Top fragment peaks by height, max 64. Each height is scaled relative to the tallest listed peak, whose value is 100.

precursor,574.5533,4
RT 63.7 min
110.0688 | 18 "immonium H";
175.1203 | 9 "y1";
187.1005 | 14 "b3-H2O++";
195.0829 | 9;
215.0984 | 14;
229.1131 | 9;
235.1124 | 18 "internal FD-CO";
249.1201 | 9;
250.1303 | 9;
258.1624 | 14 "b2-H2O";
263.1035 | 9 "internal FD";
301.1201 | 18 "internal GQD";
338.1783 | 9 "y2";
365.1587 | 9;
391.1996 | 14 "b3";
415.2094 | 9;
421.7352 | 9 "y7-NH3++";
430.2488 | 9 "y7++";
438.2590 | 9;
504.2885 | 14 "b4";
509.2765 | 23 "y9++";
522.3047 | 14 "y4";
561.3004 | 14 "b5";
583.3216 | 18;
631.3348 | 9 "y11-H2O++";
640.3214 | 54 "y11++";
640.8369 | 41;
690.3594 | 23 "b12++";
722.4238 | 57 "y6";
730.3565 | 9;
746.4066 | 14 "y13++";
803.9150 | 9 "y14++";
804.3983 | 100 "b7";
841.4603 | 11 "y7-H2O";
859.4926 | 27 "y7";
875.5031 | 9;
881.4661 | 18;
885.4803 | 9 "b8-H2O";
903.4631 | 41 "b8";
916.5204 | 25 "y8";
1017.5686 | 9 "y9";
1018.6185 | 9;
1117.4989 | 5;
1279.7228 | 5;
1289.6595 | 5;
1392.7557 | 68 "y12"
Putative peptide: KFDLGQDVIDFTGHSLALYR (confident)
Formula: C105H159N27O31; Calculated mass: 2294.1695 Da; Intensity explained: 77%; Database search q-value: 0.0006; Neutral mass: 2294.184 Da

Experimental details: The protease used was trypsin.